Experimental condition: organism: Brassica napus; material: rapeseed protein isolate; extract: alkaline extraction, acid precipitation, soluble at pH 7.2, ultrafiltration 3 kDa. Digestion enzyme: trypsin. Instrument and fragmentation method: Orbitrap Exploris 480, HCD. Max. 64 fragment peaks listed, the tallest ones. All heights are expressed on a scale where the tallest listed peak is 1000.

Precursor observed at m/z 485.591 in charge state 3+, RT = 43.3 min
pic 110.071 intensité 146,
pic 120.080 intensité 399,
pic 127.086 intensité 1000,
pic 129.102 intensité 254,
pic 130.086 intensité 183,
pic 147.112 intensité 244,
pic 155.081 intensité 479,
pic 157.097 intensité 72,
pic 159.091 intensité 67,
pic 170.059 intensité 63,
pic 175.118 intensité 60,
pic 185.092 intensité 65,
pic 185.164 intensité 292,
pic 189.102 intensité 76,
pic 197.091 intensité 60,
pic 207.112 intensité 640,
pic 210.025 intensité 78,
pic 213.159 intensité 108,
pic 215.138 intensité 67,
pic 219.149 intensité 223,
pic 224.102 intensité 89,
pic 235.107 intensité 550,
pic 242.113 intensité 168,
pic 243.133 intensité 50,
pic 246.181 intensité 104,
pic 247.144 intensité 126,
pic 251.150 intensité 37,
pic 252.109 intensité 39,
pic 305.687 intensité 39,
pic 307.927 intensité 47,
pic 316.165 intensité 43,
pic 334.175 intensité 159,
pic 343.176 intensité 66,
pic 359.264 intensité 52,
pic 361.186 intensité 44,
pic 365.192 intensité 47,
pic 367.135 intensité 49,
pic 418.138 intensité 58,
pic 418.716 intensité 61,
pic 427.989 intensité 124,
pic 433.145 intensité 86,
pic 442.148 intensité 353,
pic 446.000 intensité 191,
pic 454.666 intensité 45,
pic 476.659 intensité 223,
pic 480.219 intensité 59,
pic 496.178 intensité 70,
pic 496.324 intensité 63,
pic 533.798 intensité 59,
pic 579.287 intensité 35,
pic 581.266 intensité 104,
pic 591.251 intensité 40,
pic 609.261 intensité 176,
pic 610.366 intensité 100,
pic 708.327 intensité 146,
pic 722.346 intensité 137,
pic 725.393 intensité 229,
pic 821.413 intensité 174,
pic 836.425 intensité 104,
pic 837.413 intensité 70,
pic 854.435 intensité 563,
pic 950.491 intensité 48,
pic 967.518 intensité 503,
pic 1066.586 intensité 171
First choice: GPSFVIEDNHLVK
How sure: 99%
Molecular formula: C66H103N17O20
Explained intensity: 76%
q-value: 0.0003
Fragment annotation:
pic 110.071 intensité 146 <Imm-H>,
pic 120.080 intensité 399 <Imm-F>,
pic 127.086 intensité 1000 <a2>,
pic 129.102 intensité 254 <y1-H2O>,
pic 130.086 intensité 183 <y1-NH3>,
pic 147.112 intensité 244 <y1>,
pic 155.081 intensité 479 <b2>,
pic 157.097 intensité 72 <int. PS-CO>,
pic 159.091 intensité 67 <unassigned>,
pic 170.059 intensité 63 <unassigned>,
pic 175.118 intensité 60 <unassigned>,
pic 185.092 intensité 65 <int. PS>,
pic 185.164 intensité 292 <int. VI-CO>,
pic 189.102 intensité 76 <unassigned>,
pic 197.091 intensité 60 <unassigned>,
pic 207.112 intensité 640 <int. SF-CO>,
pic 210.025 intensité 78 <unassigned>,
pic 213.159 intensité 108 <int. VI>,
pic 215.138 intensité 67 <int. IE-CO>,
pic 219.149 intensité 223 <int. FV-CO>,
pic 224.102 intensité 89 <b3-H2O>,
pic 235.107 intensité 550 <int. SF>,
pic 242.113 intensité 168 <b3>,
pic 243.133 intensité 50 <int. IE>,
pic 246.181 intensité 104 <y2>,
pic 247.144 intensité 126 <int. FV>,
pic 251.150 intensité 37 <int. HL>,
pic 252.109 intensité 39 <int. NH>,
pic 305.687 intensité 39 <y5^2>,
pic 307.927 intensité 47 <unassigned>,
pic 316.165 intensité 43 <int. SFV-H2O>,
pic 334.175 intensité 159 <int. SFV>,
pic 343.176 intensité 66 <unassigned>,
pic 359.264 intensité 52 <y3>,
pic 361.186 intensité 44 <unassigned>,
pic 365.192 intensité 47 <int. NHL>,
pic 367.135 intensité 49 <int. DNH>,
pic 418.138 intensité 58 <unassigned>,
pic 418.716 intensité 61 <y7-H2O^2>,
pic 427.989 intensité 124 <unassigned>,
pic 433.145 intensité 86 <unassigned>,
pic 442.148 intensité 353 <unassigned>,
pic 446.000 intensité 191 <unassigned>,
pic 454.666 intensité 45 <unassigned>,
pic 476.659 intensité 223 <unassigned>,
pic 480.219 intensité 59 <int. DNHL>,
pic 496.178 intensité 70 <int. EDNH>,
pic 496.324 intensité 63 <y4>,
pic 533.798 intensité 59 <y9^2>,
pic 579.287 intensité 35 <unassigned>,
pic 581.266 intensité 104 <unassigned>,
pic 591.251 intensité 40 <unassigned>,
pic 609.261 intensité 176 <unassigned>,
pic 610.366 intensité 100 <y5>,
pic 708.327 intensité 146 <unassigned>,
pic 722.346 intensité 137 <unassigned>,
pic 725.393 intensité 229 <y6>,
pic 821.413 intensité 174 <unassigned>,
pic 836.425 intensité 104 <y7-H2O>,
pic 837.413 intensité 70 <y7-NH3>,
pic 854.435 intensité 563 <y7>,
pic 950.491 intensité 48 <y8-NH3>,
pic 967.518 intensité 503 <y8>,
pic 1066.586 intensité 171 <y9>